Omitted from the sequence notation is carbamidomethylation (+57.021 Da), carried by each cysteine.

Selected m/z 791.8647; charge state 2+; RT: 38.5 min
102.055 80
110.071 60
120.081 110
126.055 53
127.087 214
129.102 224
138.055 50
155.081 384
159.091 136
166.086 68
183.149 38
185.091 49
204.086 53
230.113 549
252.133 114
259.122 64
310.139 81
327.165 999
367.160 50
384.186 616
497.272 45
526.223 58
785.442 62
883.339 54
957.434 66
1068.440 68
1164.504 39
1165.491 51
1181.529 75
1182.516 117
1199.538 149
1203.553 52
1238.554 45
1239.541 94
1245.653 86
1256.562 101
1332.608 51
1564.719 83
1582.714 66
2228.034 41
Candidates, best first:
1) QNGKDQNDWIGPPN (prob. 90%)
PTMs: none
Elemental formula: C67H99N21O24
Matched intensity: 73%
Bond coverage: 4 of 13
Residues the ladder does not order: Q1-W9, P13-N14
Annotated peaks: 127.087 -> int. GP-CO; 155.081 -> int. GP; 159.091 -> W immonium; 230.113 -> y_2; 252.133 -> int. GPP; 310.139 -> y_3-NH3; 327.165 -> y_3; 367.160 -> y_4-NH3; 384.186 -> y_4; 497.272 -> y_5; 526.223 -> b_5-NH3; 1068.440 -> b_9-H2O; 1181.529 -> b_10-H2O; 1182.516 -> b_10-NH3; 1199.538 -> b_10; 1238.554 -> b_11-H2O; 1239.541 -> b_11-NH3; 1256.562 -> b_11; 1582.714 -> precursor

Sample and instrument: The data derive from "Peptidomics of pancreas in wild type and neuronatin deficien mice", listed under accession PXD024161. The sample comes from Mus musculus. The study asks whether loss of the imprinted gene neuronatin (Nnat) changes the processing of insulin and other bioactive peptides in the pancreas. Pancreas peptidomes from wild type littermates and Nnat-deficient mice carrying a paternal null allele were compared. Recorded for this sample: material: pancreas; extract: peptides, guanidine HCl extraction and solid phase extraction, reduced and alkylated. Enzyme field: none; sample not digested. MS instrument: Q Exactive.